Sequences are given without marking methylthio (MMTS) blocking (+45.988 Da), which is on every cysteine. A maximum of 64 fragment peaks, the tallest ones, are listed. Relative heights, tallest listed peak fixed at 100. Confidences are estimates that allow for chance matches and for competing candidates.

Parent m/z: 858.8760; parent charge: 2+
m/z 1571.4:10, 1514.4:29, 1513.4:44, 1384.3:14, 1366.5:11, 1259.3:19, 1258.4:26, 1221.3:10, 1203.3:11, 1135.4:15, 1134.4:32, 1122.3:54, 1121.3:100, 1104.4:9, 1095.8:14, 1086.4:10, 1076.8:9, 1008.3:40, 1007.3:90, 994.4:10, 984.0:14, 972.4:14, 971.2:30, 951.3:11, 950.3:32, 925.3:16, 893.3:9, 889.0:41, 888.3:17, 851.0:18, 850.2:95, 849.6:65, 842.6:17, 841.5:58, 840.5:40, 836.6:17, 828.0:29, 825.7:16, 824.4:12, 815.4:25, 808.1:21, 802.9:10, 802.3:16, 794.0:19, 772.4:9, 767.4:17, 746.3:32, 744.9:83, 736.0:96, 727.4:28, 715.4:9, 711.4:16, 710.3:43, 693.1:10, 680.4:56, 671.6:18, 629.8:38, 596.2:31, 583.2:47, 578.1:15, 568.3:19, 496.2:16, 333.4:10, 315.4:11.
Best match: LDETHNGGFYSYEGK, almost certain
Molecular formula: C76H105N19O27
Calculated monoisotopic mass: 1715.7427 Da
Mass error: -3.1 ppm
Intensity explained: 62%
Bond coverage: 13 of 14
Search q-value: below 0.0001
From protein: C-factor (BEMITA_LOCUS12832, A0A9P0ANV5)
Observed mass: 1715.737 Da
Explained peaks:
m/z 1571.4:10 (unassigned), 1514.4:29 (b13 M+1), 1513.4:44 (b13), 1384.3:14 (b12), 1366.5:11 (b12-H2O), 1259.3:19 (y11 M+1), 1258.4:26 (y11), 1221.3:10 (b11), 1203.3:11 (b11-H2O), 1135.4:15 (b10 M+1), 1134.4:32 (b10), 1122.3:54 (y10 M+1), 1121.3:100 (y10), 1104.4:9 (y10-NH3), 1095.8:14 (unassigned), 1086.4:10 (unassigned), 1076.8:9 (unassigned), 1008.3:40 (y9 M+1), 1007.3:90 (y9), 994.4:10 (unassigned), 984.0:14 (unassigned), 972.4:14 (unassigned), 971.2:30 (b9), 951.3:11 (y8 M+1), 950.3:32 (y8), 925.3:16 (unassigned), 893.3:9 (y7), 889.0:41 (unassigned), 888.3:17 (unassigned), 851.0:18 (unassigned), 850.2:95 (p-H2O++), 849.6:65 (unassigned), 842.6:17 (unassigned), 841.5:58 (unassigned), 840.5:40 (unassigned), 836.6:17 (unassigned), 828.0:29 (unassigned), 825.7:16 (unassigned), 824.4:12 (b8), 815.4:25 (unassigned), 808.1:21 (unassigned), 802.9:10 (unassigned), 802.3:16 (y14++), 794.0:19 (unassigned), 772.4:9 (unassigned), 767.4:17 (b7), 746.3:32 (y6), 744.9:83 (y13++), 736.0:96 (unassigned), 727.4:28 (unassigned), 715.4:9 (unassigned), 711.4:16 (b6 M+1), 710.3:43 (b6), 693.1:10 (b6-NH3), 680.4:56 (y12++), 671.6:18 (unassigned), 629.8:38 (y11++), 596.2:31 (b5), 583.2:47 (y5), 578.1:15 (b5-H2O), 568.3:19 (unassigned), 496.2:16 (y4), 333.4:10 (unassigned), 315.4:11 (unassigned).

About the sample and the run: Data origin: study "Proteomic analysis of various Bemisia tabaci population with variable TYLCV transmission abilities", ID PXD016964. This one is from Bemisia tabaci. Enzymatic digestion was performed using trypsin. Measured on LTQ Orbitrap Velos. Low-resolution MS/MS; allow 0.5 m/z on fragment masses.